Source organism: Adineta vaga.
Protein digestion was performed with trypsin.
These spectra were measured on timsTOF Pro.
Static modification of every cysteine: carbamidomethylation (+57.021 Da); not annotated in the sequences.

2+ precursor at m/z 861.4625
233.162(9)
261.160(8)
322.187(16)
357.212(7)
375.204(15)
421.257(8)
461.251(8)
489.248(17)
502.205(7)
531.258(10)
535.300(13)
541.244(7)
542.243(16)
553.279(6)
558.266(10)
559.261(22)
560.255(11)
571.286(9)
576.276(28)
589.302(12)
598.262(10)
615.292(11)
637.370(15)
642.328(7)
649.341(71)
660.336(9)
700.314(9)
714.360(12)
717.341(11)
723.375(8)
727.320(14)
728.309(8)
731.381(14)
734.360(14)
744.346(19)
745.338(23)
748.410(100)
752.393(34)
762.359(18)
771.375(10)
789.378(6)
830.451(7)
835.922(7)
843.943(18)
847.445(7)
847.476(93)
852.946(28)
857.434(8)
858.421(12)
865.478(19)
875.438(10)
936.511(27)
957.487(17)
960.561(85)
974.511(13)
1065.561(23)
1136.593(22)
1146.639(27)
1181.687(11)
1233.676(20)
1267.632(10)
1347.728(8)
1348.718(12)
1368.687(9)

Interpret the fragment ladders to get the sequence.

Neutral mass 1720.910 Da (precursor m/z 861.4625, 2+).

y series (read from the C-terminus; start 19.018, water plus a proton):
y2 322.187: +303.169 = perhaps F + R (order unknown)
y3 421.257: +99.070 = V
y4 535.300: +114.043 = N
y5 649.341: +114.041 = N
y6 748.410: +99.069 = V
y7 847.476: +99.066 = V
y8 960.561: +113.085 = L/I
y9 1146.639: +186.078 = W
y10 1233.676: +87.037 = S
y11 1347.728: +114.052 = N
Interval from the last y ion to the full peptide (MH+): 374.19 = an unresolved gap

Reading the b ions from the N-terminus, with a proton (1.007) as the start:
b2 261.160: +260.153 = perhaps F + L/I (order unknown)
b3 375.204: +114.044 = N
b4 489.248: +114.044 = N
b5 576.276: +87.028 = S
b6 762.359: +186.083 = W
b7 875.438: +113.079 = L/I
b8 974.511: +99.073 = V

The steps fix <gap 260.153>NNSWLVVNNV<gap 303.169>, where a mass stands for residues that they leave open. I and L are not distinguished.

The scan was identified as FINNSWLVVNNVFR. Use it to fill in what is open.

The gap of 260.153 is FI, calculated 260.152.
The gap of 303.169 is FR, calculated 303.170.
Its calculated mass is 1720.905 Da, and the precursor gives 1720.910.

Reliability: 99%
Annotated peaks: 233.162 is a2 | 261.160 is b2 | 322.187 is y2 | 375.204 is b3 | 421.257 is y3 | 461.251 is a4 | 489.248 is b4 | 502.205 is int. NNSW | 535.300 is y4 | 558.266 is b5-H2O | 576.276 is b5 | 649.341 is y5 | 731.381 is y12++ | 734.360 is a6 | 744.346 is b6-H2O | 745.338 is b6-NH3 | 748.410 is y6 | 762.359 is b6 | 830.451 is y7-NH3 | 847.445 is a7 | 847.476 is y7 | 852.946 is prec-NH3++ | 857.434 is b7-H2O | 858.421 is b7-NH3 | 875.438 is b7 | 957.487 is b8-NH3 | 960.561 is y8 | 974.511 is b8 | 1146.639 is y9 | 1233.676 is y10 | 1347.728 is y11